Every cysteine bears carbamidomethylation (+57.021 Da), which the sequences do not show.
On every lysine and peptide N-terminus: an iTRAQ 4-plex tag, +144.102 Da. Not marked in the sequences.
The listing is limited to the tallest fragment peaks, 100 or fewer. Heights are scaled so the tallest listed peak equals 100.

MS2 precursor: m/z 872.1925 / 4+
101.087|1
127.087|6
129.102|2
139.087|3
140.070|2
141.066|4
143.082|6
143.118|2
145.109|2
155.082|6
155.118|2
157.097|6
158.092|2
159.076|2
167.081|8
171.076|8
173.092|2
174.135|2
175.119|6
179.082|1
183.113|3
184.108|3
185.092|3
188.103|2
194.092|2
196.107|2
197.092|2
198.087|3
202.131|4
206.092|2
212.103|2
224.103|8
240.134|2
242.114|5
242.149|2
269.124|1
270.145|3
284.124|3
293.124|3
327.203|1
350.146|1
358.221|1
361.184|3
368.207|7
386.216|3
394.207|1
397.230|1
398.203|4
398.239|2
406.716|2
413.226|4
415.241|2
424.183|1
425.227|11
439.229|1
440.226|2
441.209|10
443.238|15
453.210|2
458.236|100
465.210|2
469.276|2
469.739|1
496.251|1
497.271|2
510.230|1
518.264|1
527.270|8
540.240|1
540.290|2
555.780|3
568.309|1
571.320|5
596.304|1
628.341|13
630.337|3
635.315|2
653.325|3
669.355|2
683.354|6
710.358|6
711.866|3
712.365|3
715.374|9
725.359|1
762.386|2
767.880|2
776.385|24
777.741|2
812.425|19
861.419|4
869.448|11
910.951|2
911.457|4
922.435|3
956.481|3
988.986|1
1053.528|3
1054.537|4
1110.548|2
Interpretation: GPSGPP[Oxidation]GPDGNKGEP[Oxidation]GVVGAVGTAGPSGPSGLPGER (favoured)
Precursor neutral mass: 3484.741 Da
Peak annotations: 175.119 y1; 361.184 y3; 458.236 y4; 571.320 y5; 628.341 y6; 715.374 y7; 812.425 y8; 406.716 y8²⁺; 869.448 y9; 956.481 y10; 1053.528 y11; 527.270 y11²⁺; 1110.548 y12; 555.780 y12²⁺; 202.131 b1; 386.216 b3; 443.238 b4; 540.290 b5; 710.358 b7; 922.435 b9; 683.354 b12²⁺; 711.866 b13²⁺; 776.385 b14²⁺; 861.419 b16²⁺; 910.951 b17²⁺; 158.092 y1-NH3; 440.226 y4-H2O; 441.209 y4-NH3; 398.203 y8-NH3²⁺; 469.739 y10-H2O²⁺; 518.264 y11-H2O²⁺; 368.207 b3-H2O; 425.227 b4-H2O; 174.135 a1; 358.221 a3; 415.241 a4; 127.087 int. GP-CO; 129.102 int. GV-CO; 141.066 int. GT-H2O; 143.082 int. P[Oxidation]G-CO; 155.082 int. GP; 157.097 int. GV; 159.076 int. GT; 167.081 int. PS-H2O; 171.076 int. P[Oxidation]G; 173.092 int. TA; 185.092 int. PS; 224.103 int. PSG-H2O; 242.114 int. PSG; 270.145 int. P[Oxidation]GV; 284.124 int. PGE; 327.203 int. VVGA; 497.271 int. P[Oxidation]GVVGA; 145.109 intact tag; 712.365 b13²⁺+i; 911.457 b17²⁺+i; 1054.537 y11+i

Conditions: The sample under study is from Homo sapiens. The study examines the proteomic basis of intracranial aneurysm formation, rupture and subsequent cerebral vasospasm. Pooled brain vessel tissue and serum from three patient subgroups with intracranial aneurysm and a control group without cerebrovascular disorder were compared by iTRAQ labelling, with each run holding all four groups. Conditions of this sample: material: brain vessel tissue; groups in itraq mix: control and three intracranial aneurysm subgroups (pooled). enzyme=trypsin. Fragment spectra were generated by HCD and measured on LTQ Orbitrap.